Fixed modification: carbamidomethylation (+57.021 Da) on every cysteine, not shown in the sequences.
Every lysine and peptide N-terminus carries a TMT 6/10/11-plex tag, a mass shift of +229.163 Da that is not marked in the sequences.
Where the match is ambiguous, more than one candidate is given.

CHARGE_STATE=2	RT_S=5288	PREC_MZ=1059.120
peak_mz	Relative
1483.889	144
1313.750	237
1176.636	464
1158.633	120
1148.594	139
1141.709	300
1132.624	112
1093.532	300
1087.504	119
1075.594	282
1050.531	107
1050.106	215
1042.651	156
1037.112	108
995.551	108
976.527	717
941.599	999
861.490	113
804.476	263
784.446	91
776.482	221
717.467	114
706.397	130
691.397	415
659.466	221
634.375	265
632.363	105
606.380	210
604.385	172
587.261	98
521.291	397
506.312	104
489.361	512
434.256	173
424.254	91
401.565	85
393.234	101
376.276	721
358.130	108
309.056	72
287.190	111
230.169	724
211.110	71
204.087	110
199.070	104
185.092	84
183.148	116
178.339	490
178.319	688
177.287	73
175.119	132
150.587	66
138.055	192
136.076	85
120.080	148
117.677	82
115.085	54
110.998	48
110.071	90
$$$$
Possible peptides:
#1 GFSIGIGDVTPGQGLLK: 0.99
Modified residues: only the fixed ones
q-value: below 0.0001
Protein match: DNA-directed RNA polymerase III subunit RPC1 (POLR3A, O14802)
Measured neutral mass: 2116.225 Da
Fragment ions:
ion	m/z
Imm-F	120.08
cleaved tag	230.17
b1	287.19
y1	376.28
b2	434.26
y2	489.36
b3	521.29
a4	606.38
b4	634.38
y4	659.47
b5	691.40
a6	776.48
b6	804.48
b7	861.49
y7	941.60
b8	976.53
y8	1042.65
precursor-H2O++	1050.11
b9	1075.59
y9	1141.71
b10-H2O	1158.63
b10	1176.64
y11	1313.75
y13	1483.89

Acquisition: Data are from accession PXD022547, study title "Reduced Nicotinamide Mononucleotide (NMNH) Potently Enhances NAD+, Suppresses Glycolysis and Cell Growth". The sample analysed here came from Homo sapiens. Conditions of this sample: material: cultured cells. Digestion protease: trypsin. Peptides were fragmented with HCD and the spectra were recorded on Orbitrap Fusion Lumos.